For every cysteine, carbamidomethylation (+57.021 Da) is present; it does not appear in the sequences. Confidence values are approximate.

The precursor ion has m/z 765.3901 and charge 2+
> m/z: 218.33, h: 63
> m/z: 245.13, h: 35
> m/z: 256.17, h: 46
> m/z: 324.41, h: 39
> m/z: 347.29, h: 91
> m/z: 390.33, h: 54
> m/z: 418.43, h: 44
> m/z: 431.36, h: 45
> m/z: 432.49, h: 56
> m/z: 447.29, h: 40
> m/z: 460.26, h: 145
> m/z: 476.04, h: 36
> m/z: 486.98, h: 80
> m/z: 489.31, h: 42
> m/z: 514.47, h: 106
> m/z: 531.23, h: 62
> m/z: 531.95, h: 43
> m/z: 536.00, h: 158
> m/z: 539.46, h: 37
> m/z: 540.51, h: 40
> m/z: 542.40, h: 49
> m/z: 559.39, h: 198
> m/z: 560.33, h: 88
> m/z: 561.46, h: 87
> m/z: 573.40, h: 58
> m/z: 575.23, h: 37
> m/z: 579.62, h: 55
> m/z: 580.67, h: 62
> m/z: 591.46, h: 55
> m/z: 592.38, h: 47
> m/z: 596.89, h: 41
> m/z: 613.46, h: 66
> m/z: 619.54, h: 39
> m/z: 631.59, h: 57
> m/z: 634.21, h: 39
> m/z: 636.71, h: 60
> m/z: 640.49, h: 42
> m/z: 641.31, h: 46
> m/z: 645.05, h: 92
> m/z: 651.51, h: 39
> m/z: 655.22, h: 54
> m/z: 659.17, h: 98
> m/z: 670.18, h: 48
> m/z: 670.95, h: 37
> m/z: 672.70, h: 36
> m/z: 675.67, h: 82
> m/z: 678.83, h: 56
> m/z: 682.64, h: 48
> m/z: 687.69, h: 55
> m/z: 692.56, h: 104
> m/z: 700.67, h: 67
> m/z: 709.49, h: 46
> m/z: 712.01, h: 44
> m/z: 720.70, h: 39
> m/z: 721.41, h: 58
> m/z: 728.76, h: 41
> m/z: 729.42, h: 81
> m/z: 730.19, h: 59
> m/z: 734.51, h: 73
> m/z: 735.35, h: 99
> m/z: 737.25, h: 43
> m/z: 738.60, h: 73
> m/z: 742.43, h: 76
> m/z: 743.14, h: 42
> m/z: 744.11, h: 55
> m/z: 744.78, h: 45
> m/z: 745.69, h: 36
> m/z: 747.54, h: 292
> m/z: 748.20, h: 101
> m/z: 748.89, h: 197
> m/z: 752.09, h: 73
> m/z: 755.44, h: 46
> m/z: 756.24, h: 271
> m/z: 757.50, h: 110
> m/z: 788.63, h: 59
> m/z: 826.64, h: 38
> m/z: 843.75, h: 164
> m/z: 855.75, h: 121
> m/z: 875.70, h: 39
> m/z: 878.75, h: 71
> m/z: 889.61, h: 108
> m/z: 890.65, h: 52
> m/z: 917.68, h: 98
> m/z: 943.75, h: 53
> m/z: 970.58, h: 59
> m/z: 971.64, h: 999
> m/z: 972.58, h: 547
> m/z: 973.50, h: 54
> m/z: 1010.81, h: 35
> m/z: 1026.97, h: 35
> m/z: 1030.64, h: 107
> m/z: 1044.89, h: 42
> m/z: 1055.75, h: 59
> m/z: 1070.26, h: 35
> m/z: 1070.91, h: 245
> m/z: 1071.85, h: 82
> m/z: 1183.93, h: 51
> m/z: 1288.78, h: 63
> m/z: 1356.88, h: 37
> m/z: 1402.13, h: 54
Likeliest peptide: GCEIVPDVNVSGRK [98%]
Modifications: only the fixed ones
Molecular formula: C63H108N20O22S
Error: -0.7 ppm
Matched intensity: 28%
Protein match: Fermitin family homolog 1 (Fermt1, P59113)
Protein positions: 422-435
Residues whose order the peaks leave open: G1-E3, P6-V10, S11-R13
Assignments: 347.29 = b(3), 447.29 = y(4), 460.26 = b(4), 536.00 = y(10) 2+, 559.39 = b(5), 560.33 = b(5) iso1, 692.56 = b(13) 2+, 971.64 = y(9), 972.58 = y(9) iso1

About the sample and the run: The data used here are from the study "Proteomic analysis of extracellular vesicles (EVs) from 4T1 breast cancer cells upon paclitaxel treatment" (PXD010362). The material is from Mus musculus. The instrument in this experiment was LTQ Orbitrap Elite. Fragments were measured at unit resolution, so match them within 0.5 m/z.